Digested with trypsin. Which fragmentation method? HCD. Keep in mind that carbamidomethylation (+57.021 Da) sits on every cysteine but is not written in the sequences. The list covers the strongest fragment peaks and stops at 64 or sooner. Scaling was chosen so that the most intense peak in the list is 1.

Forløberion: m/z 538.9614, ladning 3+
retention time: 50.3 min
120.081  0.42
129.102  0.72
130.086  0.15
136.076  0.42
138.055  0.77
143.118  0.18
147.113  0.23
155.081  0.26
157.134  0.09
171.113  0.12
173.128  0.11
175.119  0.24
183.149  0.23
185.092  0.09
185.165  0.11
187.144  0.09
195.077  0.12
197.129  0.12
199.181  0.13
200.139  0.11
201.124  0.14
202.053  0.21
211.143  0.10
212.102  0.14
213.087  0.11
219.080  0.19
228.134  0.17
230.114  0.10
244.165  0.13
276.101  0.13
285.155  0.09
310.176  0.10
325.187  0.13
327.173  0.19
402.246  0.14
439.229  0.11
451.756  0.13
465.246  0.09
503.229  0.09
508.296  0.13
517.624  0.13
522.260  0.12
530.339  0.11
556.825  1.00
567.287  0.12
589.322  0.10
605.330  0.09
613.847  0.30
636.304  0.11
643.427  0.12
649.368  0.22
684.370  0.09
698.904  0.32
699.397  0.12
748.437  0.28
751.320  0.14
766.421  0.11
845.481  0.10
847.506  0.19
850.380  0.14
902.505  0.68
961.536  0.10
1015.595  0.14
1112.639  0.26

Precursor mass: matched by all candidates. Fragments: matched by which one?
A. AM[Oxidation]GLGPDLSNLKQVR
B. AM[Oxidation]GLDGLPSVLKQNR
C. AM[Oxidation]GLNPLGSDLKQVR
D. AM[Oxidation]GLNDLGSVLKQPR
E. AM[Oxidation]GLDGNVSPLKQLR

C, AM[Oxidation]GLNPLGSDLKQVR. Series b and y, matched ions: 8 for A, 5 for B, 16 for C, 8 for D and 5 for E.

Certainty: high
Matched peaks: b2-CH4SO 155.081, y1 175.119, b3-CH4SO 212.102, b2 219.080, b3 276.101, int GLN 285.155, b4-CH4SO 325.187, y3 402.246, b5-CH4SO 439.229, y8++ 451.756, b5 503.229, y9++ 508.296, precursor-CH4SO+++ 517.624, y4 530.339, y10++ 556.825, y11-NH3++ 605.330, y11++ 613.847, y5 643.427, b7-CH4SO 649.368, y13++ 698.904, y7 845.481, y8 902.505, y9 1015.595, y10 1112.639